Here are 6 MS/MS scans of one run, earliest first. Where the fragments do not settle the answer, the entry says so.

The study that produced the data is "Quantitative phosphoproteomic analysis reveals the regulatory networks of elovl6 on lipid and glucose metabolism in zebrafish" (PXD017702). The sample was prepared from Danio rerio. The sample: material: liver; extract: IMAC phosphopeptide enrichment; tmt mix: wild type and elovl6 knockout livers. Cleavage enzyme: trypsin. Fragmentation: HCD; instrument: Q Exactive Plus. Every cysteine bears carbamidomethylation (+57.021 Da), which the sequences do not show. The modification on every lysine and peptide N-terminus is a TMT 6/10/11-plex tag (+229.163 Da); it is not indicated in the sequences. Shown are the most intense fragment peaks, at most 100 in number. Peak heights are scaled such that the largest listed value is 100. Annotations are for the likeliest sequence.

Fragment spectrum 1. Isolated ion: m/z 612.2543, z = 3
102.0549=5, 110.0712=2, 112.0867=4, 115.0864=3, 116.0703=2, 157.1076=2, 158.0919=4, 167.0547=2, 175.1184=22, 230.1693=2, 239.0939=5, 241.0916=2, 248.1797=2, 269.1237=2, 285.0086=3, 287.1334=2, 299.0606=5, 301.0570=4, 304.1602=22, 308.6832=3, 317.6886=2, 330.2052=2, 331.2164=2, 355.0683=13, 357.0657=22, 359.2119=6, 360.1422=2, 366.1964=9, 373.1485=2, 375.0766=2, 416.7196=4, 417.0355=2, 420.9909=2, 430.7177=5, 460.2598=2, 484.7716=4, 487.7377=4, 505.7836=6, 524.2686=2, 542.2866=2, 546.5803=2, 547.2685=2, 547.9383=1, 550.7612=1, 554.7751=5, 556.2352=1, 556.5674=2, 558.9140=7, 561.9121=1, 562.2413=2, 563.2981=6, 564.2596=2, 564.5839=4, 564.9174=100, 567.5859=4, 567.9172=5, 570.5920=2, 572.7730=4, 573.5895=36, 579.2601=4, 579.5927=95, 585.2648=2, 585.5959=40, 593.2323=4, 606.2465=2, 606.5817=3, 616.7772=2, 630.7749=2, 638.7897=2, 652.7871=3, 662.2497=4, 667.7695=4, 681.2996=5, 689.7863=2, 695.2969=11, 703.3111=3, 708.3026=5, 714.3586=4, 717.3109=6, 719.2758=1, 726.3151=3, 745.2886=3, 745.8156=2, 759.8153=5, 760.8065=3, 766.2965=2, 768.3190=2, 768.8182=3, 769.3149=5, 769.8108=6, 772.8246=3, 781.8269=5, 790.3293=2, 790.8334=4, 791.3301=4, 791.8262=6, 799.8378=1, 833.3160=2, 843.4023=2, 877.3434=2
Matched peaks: y1 = 175.1184 | y2 = 304.1602 | y4 = 593.2323 | b1 = 359.2119 | b2 = 460.2598 | b3++ = 308.6832 | b4++ = 366.1964 | b5++ = 430.7177 | b6++ = 487.7377 | b10++ = 766.2965 | y1-H2O = 157.1076 | y1-NH3 = 158.0919 | y2-NH3 = 287.1334 | y5-H3PO4 = 662.2497 | y7-H3PO4 = 877.3434 | y11-H3PO4++ = 689.7863 | b4-NH3 = 714.3586 | b5-NH3 = 843.4023 | b8-H3PO4++ = 572.7730 | b9-H3PO4++ = 652.7871 | b10-H3PO4++ = 717.3109 | b11-H3PO4++ = 781.8269 | a1 = 331.2164 | precursor-H3PO4+++ = 579.5927 | precursor-H2O+++ = 606.2465 | precursor-NH3+++ = 606.5817 | imm E = 102.0549 | imm R-NH3 = 112.0867 | tag ion = 230.1693
Best candidate: ETRDENTS[Phospho]CEER (probable, 90%); ETRDENT[Phospho]SCEER (unlikely, 10%)
Localization is not certain.

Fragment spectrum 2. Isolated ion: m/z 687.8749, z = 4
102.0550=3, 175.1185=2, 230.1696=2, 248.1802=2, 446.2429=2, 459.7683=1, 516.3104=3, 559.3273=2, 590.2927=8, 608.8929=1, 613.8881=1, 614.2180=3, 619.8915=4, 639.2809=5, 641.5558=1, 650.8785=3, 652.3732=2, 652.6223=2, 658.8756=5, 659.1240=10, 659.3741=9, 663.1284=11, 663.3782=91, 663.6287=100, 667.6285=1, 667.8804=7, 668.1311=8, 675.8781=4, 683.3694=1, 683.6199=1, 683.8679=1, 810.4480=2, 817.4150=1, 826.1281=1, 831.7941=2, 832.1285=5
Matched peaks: y1 = 175.1185 | y7++ = 459.7683 | y8++ = 516.3104 | b7++ = 675.8781 | y11-H3PO4++ = 650.8785 | b10-H3PO4++ = 810.4480 | precursor-H3PO4++++ = 663.3782 | precursor-H2O++++ = 683.3694 | precursor-NH3++++ = 683.6199 | imm E = 102.0550 | tag ion = 230.1696 | precursor-H3PO4++++ iso1 = 663.6287 | precursor-NH3++++ iso1 = 683.8679
Best candidate: HKPREEDTVS[Phospho]LGKGQGSR (possible, 40%); HKPREEDT[Phospho]VSLGKGQGSR (unlikely, 20%)
Localization is not certain.

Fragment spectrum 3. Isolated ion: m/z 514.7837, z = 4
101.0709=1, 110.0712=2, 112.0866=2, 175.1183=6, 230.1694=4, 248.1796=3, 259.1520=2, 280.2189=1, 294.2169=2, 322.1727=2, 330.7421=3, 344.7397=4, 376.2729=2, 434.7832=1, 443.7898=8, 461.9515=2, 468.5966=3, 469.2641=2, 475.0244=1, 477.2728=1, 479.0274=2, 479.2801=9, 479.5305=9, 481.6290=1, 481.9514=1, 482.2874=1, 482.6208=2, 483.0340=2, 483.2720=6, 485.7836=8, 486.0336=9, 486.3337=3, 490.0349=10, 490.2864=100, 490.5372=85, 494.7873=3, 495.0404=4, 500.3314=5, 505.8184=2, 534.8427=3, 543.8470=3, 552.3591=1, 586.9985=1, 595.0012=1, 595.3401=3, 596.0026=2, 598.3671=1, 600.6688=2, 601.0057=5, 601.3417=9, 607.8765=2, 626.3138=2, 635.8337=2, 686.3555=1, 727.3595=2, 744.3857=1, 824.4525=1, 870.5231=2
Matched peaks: y1 = 175.1183 | y3++ = 259.1520 | b1++ = 294.2169 | b2++ = 344.7397 | b4++ = 443.7898 | b5++ = 500.3314 | b6++ = 543.8470 | b7++ = 607.8765 | y5-H3PO4++ = 322.1727 | y6-H3PO4 = 744.3857 | y11-H3PO4++ = 635.8337 | y12-H3PO4++ = 686.3555 | b4-H2O++ = 434.7832 | b6-H2O++ = 534.8427 | precursor-H3PO4++++ = 490.2864 | imm Q = 101.0709 | imm R-NH3 = 112.0866 | tag ion = 230.1694 | precursor-H3PO4++++ iso1 = 490.5372
Best candidate: KTPTISQTGS[Phospho]WRR (probable, 95%)

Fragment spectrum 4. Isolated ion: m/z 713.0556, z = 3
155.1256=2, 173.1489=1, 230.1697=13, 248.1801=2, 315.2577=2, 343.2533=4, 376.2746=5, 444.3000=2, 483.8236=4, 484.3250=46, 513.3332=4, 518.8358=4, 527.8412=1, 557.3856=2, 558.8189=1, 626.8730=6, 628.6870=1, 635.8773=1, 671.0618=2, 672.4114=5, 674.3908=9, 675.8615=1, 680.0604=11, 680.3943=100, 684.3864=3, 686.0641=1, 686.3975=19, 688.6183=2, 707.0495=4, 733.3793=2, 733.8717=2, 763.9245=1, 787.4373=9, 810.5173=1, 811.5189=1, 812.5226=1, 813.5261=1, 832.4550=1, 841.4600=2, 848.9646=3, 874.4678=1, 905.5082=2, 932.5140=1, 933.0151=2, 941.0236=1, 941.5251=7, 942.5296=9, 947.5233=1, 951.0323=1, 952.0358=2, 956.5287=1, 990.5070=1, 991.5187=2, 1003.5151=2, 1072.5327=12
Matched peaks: y1 = 376.2746 | y2 = 513.3332 | y4++ = 484.3250 | y7++ = 675.8615 | y8++ = 733.3793 | b1 = 343.2533 | b2 = 444.3000 | b3 = 557.3856 | b4 = 672.4114 | b5 = 787.4373 | b6 = 874.4678 | b7 = 1003.5151 | y5-H3PO4++ = 518.8358 | y5-H2O++ = 558.8189 | y7-H3PO4++ = 626.8730 | y8-H3PO4++ = 684.3864 | y11-H3PO4++ = 848.9646 | b8-H3PO4 = 1072.5327 | b10-H3PO4++ = 763.9245 | b11-H3PO4++ = 832.4550 | a1 = 315.2577 | precursor-H3PO4+++ = 680.3943 | precursor-H2O+++ = 707.0495 | tag ion = 230.1697
Best candidate: LTIDDSES[Phospho]PKHK (confident, 99%)

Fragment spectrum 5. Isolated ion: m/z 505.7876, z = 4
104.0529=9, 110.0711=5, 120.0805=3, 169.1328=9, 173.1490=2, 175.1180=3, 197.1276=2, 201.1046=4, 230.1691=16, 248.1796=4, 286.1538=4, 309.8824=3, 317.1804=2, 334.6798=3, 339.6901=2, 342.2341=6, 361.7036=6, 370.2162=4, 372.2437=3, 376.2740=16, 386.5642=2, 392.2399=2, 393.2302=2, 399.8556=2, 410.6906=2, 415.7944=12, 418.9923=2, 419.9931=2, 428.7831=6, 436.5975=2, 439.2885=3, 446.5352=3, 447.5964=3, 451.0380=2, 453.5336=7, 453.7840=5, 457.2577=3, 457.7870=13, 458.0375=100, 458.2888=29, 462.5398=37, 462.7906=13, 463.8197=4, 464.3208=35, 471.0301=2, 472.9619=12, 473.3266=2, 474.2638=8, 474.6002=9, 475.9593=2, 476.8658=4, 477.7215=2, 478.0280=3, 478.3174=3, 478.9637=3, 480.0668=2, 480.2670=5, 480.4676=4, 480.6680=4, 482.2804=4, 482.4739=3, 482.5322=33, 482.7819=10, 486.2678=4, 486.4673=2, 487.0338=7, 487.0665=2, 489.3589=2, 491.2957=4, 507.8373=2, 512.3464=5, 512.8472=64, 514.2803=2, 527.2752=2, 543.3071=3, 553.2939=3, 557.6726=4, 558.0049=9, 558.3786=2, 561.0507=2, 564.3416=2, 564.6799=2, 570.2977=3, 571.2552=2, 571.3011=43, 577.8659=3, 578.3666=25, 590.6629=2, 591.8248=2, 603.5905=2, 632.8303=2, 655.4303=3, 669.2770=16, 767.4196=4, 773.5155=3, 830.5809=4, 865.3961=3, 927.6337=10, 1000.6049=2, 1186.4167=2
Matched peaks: y1 = 376.2740 | y3 = 830.5809 | y3++ = 415.7944 | y4 = 927.6337 | y4++ = 464.3208 | y4+++ = 309.8824 | y5++ = 512.8472 | y5+++ = 342.2341 | y6++ = 578.3666 | b4 = 669.2770 | b6 = 865.3961 | b3-H3PO4 = 457.2577 | b4-H3PO4 = 571.3011 | b6-H3PO4 = 767.4196 | imm M = 104.0529 | tag ion = 230.1691
Best candidate: GTS[Phospho]NPVMPPPKK (likely, 70%); GT[Phospho]SNPVMPPPKK (unlikely, 25%)
Localization is not certain.

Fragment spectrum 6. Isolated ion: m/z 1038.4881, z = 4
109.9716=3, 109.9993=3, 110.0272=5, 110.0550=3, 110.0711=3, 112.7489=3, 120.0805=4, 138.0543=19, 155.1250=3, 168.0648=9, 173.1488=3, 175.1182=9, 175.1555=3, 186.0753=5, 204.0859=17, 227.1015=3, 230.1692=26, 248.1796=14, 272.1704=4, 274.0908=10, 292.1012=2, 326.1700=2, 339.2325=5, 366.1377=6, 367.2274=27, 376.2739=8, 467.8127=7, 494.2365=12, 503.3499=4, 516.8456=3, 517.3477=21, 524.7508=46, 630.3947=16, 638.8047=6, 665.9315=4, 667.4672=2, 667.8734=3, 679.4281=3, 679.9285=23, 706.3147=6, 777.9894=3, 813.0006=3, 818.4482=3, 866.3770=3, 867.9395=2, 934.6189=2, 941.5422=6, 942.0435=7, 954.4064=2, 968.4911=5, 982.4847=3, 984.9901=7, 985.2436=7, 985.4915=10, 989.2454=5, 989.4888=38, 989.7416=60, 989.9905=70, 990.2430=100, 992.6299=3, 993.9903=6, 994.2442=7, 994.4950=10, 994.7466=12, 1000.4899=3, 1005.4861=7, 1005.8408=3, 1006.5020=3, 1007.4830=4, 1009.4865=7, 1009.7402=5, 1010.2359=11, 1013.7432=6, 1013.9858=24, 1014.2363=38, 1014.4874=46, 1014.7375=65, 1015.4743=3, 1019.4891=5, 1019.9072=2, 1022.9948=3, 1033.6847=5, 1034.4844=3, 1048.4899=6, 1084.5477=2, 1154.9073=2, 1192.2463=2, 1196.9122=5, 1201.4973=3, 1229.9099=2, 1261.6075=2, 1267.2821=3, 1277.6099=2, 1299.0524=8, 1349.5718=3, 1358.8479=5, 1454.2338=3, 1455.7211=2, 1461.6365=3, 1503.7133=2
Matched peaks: y1 = 175.1182 | y4 = 494.2365 | y6 = 706.3147 | y8 = 1048.4899 | y8++ = 524.7508 | y10++ = 638.8047 | y15++ = 954.4064 | b1 = 367.2274 | b4 = 934.6189 | b4++ = 467.8127 | b5 = 1033.6847 | b5++ = 517.3477 | b7++ = 630.3947 | b8 = 1358.8479 | b8++ = 679.9285 | b10++ = 777.9894 | b13-H3PO4++ = 941.5422 | a1 = 339.2325 | precursor-H3PO4++++ = 1013.9858 | VPE internal = 326.1700 | PLKV internal = 667.4672 | imm H = 110.0711 | tag ion = 230.1692 | b13-H3PO4++ iso1 = 942.0435 | precursor-H3PO4++++ iso1 = 1014.2363 | precursor-H3PO4++++ iso2 = 1014.4874 | precursor-H3PO4++++ iso3 = 1014.7375
Best candidate: HPLKVPEVPVS[Phospho]EEPS[Phospho]EEEEDLDWRPDMTSR (probable, 90%)